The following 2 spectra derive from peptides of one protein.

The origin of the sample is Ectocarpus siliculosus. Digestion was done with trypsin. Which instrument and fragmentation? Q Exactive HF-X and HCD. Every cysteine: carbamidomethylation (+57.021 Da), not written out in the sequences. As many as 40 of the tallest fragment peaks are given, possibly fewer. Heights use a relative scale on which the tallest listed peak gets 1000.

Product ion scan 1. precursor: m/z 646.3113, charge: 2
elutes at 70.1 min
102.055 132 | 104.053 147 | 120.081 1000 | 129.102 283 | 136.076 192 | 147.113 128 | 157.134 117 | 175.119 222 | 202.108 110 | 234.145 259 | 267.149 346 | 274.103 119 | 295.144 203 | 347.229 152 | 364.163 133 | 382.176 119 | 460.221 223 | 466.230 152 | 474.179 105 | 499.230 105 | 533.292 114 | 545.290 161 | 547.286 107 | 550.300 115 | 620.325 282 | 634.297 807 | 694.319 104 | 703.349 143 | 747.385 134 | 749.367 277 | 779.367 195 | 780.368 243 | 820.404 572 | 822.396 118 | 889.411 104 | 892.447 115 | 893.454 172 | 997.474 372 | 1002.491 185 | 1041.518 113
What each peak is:
- 175.119: y1 +R
- 634.297: y6
- 747.385: y7 +I
- 997.474: y9 +SY
- 295.144: b2 +FF
- 382.176: b3 +S
- 364.163: b3-H2O
- 267.149: a2
- 104.053: imm M
- 120.081: imm F
- 136.076: imm Y
Interpretation: FFSYIPGMSSR
Confidence: secure, 99%
Likely also present: MNKSELIDAIAESADISK (3+), giving y1 147.113, y2 234.145, y3 347.229, y5 533.292, y6 620.325, b6 703.349, y7 749.367, y8 820.404, b9 1002.491

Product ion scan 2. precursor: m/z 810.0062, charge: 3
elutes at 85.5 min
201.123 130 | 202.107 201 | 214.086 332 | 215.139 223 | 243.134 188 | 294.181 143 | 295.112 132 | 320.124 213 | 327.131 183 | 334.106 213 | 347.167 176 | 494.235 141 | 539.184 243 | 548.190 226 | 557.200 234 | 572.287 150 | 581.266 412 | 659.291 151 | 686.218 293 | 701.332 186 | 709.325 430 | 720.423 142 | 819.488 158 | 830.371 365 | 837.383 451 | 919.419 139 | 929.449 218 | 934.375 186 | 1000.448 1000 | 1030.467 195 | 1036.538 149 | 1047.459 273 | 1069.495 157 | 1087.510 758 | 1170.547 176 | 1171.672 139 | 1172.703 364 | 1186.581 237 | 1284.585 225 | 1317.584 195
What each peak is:
- 294.181: y2 +FK
- 572.287: y4 +FM
- 701.332: y5 +E
- 830.371: y6 +E
- 929.449: y7 +V
- 1087.510: y9 +GT
- 1186.581: y10 +V
- 295.112: b2 +FM[Oxidation]
- 539.184: b4 +ED
- 686.218: b5 +M[Oxidation]
- 1069.495: y9-H2O
- 327.131: internal PDN
Interpretation: FM[Oxidation]EDM[Oxidation]PDNTEVGTVEEFMFK
Confidence: secure, 99%

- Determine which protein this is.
  CbbX protein (cbbX, D8LPQ0).

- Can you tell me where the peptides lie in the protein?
  FMEDMPDNTEVGTVEEFMFK (110-129), FFSYIPGMSSR (294-304).

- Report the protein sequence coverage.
  31 of 424 residues; coverage 7%.